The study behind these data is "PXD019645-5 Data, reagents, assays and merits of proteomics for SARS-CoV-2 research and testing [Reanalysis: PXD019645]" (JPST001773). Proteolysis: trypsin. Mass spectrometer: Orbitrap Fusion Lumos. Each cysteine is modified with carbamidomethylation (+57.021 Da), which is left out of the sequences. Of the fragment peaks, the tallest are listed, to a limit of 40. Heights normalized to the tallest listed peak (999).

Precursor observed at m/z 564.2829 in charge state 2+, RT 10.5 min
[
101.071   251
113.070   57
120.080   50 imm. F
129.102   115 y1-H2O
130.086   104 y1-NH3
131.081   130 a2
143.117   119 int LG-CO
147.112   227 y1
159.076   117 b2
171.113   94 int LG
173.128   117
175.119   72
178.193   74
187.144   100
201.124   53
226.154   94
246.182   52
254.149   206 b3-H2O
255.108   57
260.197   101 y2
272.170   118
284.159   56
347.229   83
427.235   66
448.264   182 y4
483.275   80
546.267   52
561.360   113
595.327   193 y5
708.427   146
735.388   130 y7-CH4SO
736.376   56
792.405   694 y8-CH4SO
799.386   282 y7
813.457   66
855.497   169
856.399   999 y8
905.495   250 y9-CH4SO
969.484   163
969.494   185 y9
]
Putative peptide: GTLGGM(ox)FGMLK (confidence 0.99)
Modified residues: oxidation on M6; Formula: C49H82N12O14S2; Calculated mass: 1126.5515 Da; Matched intensity: 67%; Neutral mass: 1126.551 Da